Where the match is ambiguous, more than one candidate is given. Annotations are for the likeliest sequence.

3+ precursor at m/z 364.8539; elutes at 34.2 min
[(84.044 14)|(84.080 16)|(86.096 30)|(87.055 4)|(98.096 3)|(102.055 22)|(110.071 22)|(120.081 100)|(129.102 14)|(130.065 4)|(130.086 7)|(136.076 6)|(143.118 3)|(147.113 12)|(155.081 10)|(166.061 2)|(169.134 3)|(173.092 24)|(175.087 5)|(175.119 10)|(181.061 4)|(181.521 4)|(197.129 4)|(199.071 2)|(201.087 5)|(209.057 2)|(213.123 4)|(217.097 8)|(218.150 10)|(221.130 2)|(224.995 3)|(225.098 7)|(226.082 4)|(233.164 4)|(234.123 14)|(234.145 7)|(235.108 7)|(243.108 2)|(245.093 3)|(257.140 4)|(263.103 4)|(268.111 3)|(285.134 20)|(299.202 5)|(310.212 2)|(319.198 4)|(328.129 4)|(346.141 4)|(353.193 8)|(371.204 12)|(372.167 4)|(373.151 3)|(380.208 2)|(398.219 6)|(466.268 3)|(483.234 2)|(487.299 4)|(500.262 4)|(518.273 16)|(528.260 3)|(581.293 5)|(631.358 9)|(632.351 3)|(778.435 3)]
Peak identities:
| m/z | ion |
|---|---|
| 147.113 | y1 +K |
| 234.145 | y2 +S |
| 371.204 | y3 +H |
| 518.273 | y4 +F |
| 631.358 | y5 +L |
| 201.087 | b2 +AE |
| 129.102 | y1-H2O |
| 130.086 | y1-NH3 |
| 353.193 | y3-H2O |
| 500.262 | y4-H2O |
| 173.092 | a2 |
| 225.098 | int(HS) |
| 257.140 | int(FH-CO) |
| 285.134 | int(FH) |
| 372.167 | int(FHS) |
| 398.219 | int(LFH) |
| 84.044 | immonium E-H2O |
| 84.080 | immonium K-NH3 |
| 86.096 | immonium L/I |
| 87.055 | immonium N |
| 102.055 | immonium E |
| 110.071 | immonium H |
| 120.081 | immonium F |
Peptide: AENFLFHSK [99%]
Mods: none; Theoretical neutral mass: 1091.5400 Da; Explained intensity: 67%; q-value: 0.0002; Protein's organism: Toxoplasma gondii; Neutral mass: 1091.540 Da; Order not fixed by the main ion series: A1-E2, N3-F4

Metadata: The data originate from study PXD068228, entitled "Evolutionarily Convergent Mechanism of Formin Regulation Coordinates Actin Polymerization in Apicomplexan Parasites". The sample comes from Toxoplasma gondii ME49. Sample details: strain: ME49; extract: in-gel tryptic digest. The digestion used trypsin. Recorded on Orbitrap Eclipse.